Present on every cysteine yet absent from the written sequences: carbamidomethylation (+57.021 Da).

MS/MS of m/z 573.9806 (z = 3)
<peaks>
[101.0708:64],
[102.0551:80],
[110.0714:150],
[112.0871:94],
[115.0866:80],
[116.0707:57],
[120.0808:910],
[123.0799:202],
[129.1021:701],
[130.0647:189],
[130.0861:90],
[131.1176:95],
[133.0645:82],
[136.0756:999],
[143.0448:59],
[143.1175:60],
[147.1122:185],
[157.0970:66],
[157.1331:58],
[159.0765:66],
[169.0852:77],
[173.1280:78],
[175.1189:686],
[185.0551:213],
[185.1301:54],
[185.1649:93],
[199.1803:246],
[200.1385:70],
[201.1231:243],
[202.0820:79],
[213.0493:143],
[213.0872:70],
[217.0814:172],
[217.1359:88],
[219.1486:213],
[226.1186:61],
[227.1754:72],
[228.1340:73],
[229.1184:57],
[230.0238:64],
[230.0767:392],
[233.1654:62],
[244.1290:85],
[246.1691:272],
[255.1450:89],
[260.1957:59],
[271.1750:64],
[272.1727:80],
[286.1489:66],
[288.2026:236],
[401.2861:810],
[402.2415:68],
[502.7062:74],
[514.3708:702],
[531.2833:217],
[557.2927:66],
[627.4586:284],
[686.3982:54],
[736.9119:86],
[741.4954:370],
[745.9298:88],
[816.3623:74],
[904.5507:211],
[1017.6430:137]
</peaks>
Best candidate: N(deam)NTEDKLYNLLLLR
Probability: 55%
Close rivals: NN(deam)TEDKLYNLLLLR (45%)
The fragments leave the site open.
Protein: Ubiquitin carboxyl-terminal hydrolase 15 (USP15, Q9Y4E8)
Taxon: Homo sapiens
Observed mass: 1718.920 Da
Peak labels for the leading candidate:
| m/z | ion |
|---|---|
| 102.0551 | E immonium |
| 112.0871 | R-NH3 immonium |
| 136.0756 | Y immonium |
| 175.1189 | y1 |
| 199.1803 | int LL-CO |
| 200.1385 | int NL-CO |
| 202.0820 | a2 |
| 213.0493 | b2-NH3 |
| 227.1754 | int LL |
| 228.1340 | int NL |
| 230.0767 | b2 |
| 244.1290 | int DK |
| 271.1750 | y2-NH3 |
| 288.2026 | y2 |
| 401.2861 | y3 |
| 514.3708 | y4 |
| 627.4586 | y5 |
| 686.3982 | y11-H2O(2+) |
| 741.4954 | y6 |
| 745.9298 | y12(2+) |
| 904.5507 | y7 |
| 1017.6430 | y8 |

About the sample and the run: Sample species: Homo sapiens. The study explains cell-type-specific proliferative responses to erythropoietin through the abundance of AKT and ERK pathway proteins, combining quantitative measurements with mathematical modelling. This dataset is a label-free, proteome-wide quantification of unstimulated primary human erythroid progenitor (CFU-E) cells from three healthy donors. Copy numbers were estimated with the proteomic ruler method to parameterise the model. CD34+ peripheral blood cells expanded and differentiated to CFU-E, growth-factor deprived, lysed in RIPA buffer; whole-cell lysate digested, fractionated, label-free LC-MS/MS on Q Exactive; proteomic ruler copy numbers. The sample: strain: primary erythroid progenitor (CFU-E) cells; material: whole cell lysate; clinical group: healthy donor; treatment: unstimulated, growth factor deprived; method: label-free LC-MS/MS, Q Exactive. The digesting enzyme was trypsin. The fragmentation method was HCD.